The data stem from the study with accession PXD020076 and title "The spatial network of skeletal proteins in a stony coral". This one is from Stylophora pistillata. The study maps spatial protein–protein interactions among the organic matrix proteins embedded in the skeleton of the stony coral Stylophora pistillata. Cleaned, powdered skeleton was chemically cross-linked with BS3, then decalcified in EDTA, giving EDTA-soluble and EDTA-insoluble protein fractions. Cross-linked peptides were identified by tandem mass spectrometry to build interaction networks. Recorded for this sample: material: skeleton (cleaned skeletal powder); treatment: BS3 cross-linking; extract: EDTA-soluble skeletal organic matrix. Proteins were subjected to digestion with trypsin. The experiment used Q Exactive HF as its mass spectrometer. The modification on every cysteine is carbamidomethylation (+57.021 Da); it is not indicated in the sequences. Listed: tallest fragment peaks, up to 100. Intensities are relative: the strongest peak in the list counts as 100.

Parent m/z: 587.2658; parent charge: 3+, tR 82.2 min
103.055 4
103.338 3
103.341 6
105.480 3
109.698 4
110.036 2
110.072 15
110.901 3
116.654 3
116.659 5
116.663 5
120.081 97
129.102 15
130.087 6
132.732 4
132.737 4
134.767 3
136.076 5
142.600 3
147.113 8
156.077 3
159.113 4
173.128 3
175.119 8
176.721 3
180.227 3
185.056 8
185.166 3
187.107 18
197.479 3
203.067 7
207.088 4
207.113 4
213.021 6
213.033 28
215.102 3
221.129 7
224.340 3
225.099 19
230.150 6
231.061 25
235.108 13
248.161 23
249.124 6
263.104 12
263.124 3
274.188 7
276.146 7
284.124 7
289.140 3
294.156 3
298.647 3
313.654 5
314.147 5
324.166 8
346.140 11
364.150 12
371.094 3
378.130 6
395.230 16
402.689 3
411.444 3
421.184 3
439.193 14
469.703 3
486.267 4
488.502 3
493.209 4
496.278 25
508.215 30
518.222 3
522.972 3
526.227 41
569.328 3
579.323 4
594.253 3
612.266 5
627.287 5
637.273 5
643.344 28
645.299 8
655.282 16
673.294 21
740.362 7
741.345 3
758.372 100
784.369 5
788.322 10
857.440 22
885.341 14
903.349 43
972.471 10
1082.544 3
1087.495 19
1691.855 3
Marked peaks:
- 147.113: y1
- 248.161: y2
- 395.230: y3
- 496.278: y4
- 643.344: y5
- 758.372: y6
- 857.440: y7
- 972.471: y8
- 1087.495: y9
- 225.099: b2
- 324.166: b3
- 439.193: b4
- 526.227: b5
- 673.294: b6
- 788.322: b7
- 903.349: b8
- 129.102: y1-H2O
- 130.087: y1-NH3
- 230.150: y2-H2O
- 740.362: y6-H2O
- 741.345: y6-NH3
- 207.088: b2-H2O
- 421.184: b4-H2O
- 508.215: b5-H2O
- 655.282: b6-H2O
- 885.341: b8-H2O
- 645.299: a6
- 159.113: int SV-CO
- 185.056: int DS-H2O
- 187.107: int SV
- 203.067: int DS
- 207.113: int SF-CO
- 215.102: int VD
- 221.129: int FT-CO
- 231.061: int DD
- 235.108: int SF
- 249.124: int FT
- 263.104: int FD
- 346.140: int DFT-H2O
- 364.150: int DFT
- 378.130: int FDD
- 110.072: H immonium
- 120.081: F immonium
ID: HSVDSFDDVDFTFTK (confident)
Precursor error: +1.1 ppm
Share of listed intensity explained: 77%
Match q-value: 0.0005
Stretches of unproven order: H1-S2